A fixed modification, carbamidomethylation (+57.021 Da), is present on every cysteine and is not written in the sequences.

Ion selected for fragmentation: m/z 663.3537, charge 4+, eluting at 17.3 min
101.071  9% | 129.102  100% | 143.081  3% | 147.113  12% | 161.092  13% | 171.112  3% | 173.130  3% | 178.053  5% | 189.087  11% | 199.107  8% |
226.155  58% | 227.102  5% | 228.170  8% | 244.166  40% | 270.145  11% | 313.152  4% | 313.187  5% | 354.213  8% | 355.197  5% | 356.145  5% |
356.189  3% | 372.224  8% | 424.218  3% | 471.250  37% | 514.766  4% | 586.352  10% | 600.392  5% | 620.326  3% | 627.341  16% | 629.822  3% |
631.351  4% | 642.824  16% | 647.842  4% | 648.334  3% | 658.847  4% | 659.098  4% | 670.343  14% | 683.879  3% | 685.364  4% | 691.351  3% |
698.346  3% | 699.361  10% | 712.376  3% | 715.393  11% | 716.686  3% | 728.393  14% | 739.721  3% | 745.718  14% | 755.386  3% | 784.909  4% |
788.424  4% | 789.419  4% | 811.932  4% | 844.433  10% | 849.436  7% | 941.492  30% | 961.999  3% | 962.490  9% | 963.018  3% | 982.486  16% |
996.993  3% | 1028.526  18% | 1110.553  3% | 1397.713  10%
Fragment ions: 101.071 [Imm-Q], 129.102 [y1-18], 147.113 [y1], 161.092 [a2], 189.087 [b2], 199.107 [internal-PE-28], 226.155 [y2-18], 227.102 [internal-PE], 228.170 [internal-VK], 244.166 [y2], 270.145 [b3-18], 313.152 [internal-PSQ], 313.187 [internal-KPS], 354.213 [y3-18], 355.197 [y3-17], 356.145 [internal-PEE], 356.189 [b7-17^2+], 372.224 [y3], 471.250 [y8^2+], 514.766 [y9^2+], 586.352 [y5], 627.341 [y11^2+], 642.824 [b12^2+], 658.847 [precursor-18^4+], 659.098 [precursor-17^4+], 670.343 [internal-PKESDI], 683.879 [y12^2+], 699.361 [b13^2+], 715.393 [y6], 728.393 [b7], 745.718 [y20^3+], 784.909 [y14^2+], 788.424 [y21^3+], 811.932 [b15^2+], 844.433 [y7], 849.436 [y15^2+], 941.492 [y8], 961.999 [y17^2+], 1028.526 [y9], 1397.713 [b13]
Candidate: TSVKPSQPKESDIPKSPEETIQPK - 0.99
Formula: C115H192N30O41 | Monoisotopic mass: 2649.3861 Da | Error: -0.2 ppm | Explained intensity: 85% | Cleavages seen: 16 of 23 | From protein: Thioredoxin domain-containing protein 2 (TXNDC2, Q86VQ3) | Taxon: Homo sapiens | Precursor neutral mass: 2649.386 Da

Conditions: Organism of origin: Homo sapiens. Conditions of this sample: material: ejaculated spermatozoa. Digestion was done with trypsin. Ion dissociation was performed by HCD.